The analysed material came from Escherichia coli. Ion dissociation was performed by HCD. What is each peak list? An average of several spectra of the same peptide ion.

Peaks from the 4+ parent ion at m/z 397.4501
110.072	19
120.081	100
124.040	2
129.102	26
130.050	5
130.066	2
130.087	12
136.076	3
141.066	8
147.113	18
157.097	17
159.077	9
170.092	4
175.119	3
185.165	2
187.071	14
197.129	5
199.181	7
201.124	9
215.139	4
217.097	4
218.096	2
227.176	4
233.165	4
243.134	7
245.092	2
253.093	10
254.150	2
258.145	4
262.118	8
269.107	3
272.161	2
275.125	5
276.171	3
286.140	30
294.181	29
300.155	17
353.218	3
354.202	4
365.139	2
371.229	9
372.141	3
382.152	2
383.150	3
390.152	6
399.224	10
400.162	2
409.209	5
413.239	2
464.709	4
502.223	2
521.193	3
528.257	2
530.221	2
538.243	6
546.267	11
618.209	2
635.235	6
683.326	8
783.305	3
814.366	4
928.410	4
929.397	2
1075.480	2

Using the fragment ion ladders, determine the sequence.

The precursor at m/z 397.4501 with charge 4+ has a neutral mass of 1585.771 Da.

The y ions, taken from the C-terminus, build up from water plus a proton (19.018):
y1 147.113: +128.095 = K
y2 294.181: +147.068 = F
y3 409.209: +115.028 = D
y4 546.267: +137.058 = H
y5 683.326: +137.059 = H
y6 814.366: +131.040 = M
y7 928.410: +114.044 = N
y8 1075.480: +147.070 = F
Taking the last y ion from MH+ leaves 511.30 = an unresolved gap

Starting from a proton (1.007), the b series reads from the N-terminus:
b? 157.097: +156.090 = possibly R, or G + V (order not shown)
b? 286.140: +129.043 = E
b? 399.224: +113.084 = L/I

The complement of y 1075.480 lies 113.08 from b 399.224: L/I

Reading, N- to C-terminus: <156.090>ELLFNMHHDFK (unresolved stretches are given as masses). Leu and Ile weigh the same, so both are written L.

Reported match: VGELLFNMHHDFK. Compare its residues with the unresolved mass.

VG weighs 156.090, for the gap of 156.090.
The whole peptide comes to 1585.771 Da, against 1585.771 measured.

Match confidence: 99%
Fragment annotation:
110.072,Imm-H
120.081,Imm-F
129.102,a2
130.087,y1-NH3
147.113,y1
157.097,b2
159.077,internal GE-CO
187.071,internal GE
199.181,internal LL-CO
215.139,internal EL-CO
227.176,internal LL
243.134,internal EL
253.093,internal HD
258.145,a3
262.118,internal FN
269.107,internal MH
275.125,internal HH
276.171,y2-H2O
286.140,b3
294.181,y2
300.155,internal GEL
371.229,a4
383.150,internal NMH
390.152,internal HHD
399.224,b4
400.162,internal HDF
409.209,y3
413.239,internal GELL
464.709,y7^2
521.193,internal MHHD
528.257,y4-H2O
530.221,internal FNMH
538.243,y8^2
546.267,y4
683.326,y5
814.366,y6
928.410,y7
929.397,y7 isotope
1075.480,y8